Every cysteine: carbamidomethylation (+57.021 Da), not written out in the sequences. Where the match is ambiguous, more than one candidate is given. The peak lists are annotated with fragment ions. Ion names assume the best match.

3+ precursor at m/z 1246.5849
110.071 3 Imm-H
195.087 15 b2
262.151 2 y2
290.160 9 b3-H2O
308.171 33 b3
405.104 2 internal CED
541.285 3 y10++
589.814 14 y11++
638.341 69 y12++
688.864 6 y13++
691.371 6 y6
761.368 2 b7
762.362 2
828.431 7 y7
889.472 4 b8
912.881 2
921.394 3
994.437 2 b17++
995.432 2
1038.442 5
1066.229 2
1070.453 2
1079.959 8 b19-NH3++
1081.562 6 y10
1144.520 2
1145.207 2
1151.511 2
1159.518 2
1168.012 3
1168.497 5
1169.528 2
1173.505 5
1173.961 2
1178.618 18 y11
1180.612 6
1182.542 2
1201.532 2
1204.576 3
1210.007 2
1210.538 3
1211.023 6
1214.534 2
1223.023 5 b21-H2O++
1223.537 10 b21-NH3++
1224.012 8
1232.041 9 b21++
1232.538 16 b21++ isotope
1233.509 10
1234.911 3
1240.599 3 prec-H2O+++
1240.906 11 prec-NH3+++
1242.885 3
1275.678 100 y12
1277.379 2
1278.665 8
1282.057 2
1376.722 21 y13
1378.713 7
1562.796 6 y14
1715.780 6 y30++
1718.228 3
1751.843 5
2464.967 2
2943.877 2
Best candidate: HGIPNNQKDTVCEDMTFSTWTPPPGVHSQTLSR - probable, 90%
Mods: only the fixed ones
Molecular formula: C160H245N47O53S2
Monoisotopic mass: 3736.7362 Da
Precursor error: -0.9 ppm

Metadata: Sample origin: Homo sapiens. The sample: extract: whole proteome; method: triplex SILAC (light/medium/heavy), basic reversed-phase fractionation, Q Exactive; silac mix: light lenalidomide 1 uM, medium lenalidomide 10 uM, heavy DMSO; fraction: 10. Enzymatic digestion was performed using trypsin. How were the ions fragmented? By HCD.